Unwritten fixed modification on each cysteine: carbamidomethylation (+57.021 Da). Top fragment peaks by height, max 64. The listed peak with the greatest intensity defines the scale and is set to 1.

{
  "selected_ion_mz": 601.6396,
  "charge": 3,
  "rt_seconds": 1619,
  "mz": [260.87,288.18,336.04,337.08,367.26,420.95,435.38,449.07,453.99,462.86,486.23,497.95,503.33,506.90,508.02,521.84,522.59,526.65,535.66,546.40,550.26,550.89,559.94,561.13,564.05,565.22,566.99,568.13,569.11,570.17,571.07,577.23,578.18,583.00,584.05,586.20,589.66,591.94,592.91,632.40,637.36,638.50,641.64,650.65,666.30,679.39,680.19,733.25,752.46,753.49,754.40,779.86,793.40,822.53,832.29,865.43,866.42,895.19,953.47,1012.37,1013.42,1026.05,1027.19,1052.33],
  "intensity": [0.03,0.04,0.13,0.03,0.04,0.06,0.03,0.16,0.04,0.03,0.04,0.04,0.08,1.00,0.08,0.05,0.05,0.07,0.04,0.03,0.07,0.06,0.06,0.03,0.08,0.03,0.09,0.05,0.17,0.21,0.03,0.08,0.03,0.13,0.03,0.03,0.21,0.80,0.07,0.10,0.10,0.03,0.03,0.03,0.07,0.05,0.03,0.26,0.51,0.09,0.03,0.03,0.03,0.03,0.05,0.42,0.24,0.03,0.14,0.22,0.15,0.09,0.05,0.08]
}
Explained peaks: y(5) 503.33; y(6) 632.40; y(7) 733.25; b(13)^2+ 679.39; b(15)^2+ 793.40; b(9)-H2O 953.47; b(11)-H2O^2+ 577.23
Rank 1: EDGGLLKEEVTEGDIAK
Confidence: probable, 90%
Mods: none
Precursor error: +1.3 ppm
Backbone bonds with an ion: 5 of 16
Protein match: Chaperone protein ClpB (clpB, B2UQD4)
Neutral mass: 1801.897 Da

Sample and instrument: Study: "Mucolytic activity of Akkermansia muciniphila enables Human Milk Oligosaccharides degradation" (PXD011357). The sample was prepared from Akkermansia muciniphila ATCC BAA-835. The sample: strain: Muc T (ATCC BAA-835); material: cells; genotype: wild type; medium: basal medium with 0.5% purified mucin; time: 15 h. Digestion: trypsin. The instrument was LTQ Orbitrap, and the fragmentation method was CID. MS2 resolution: low (0.5 m/z tolerance).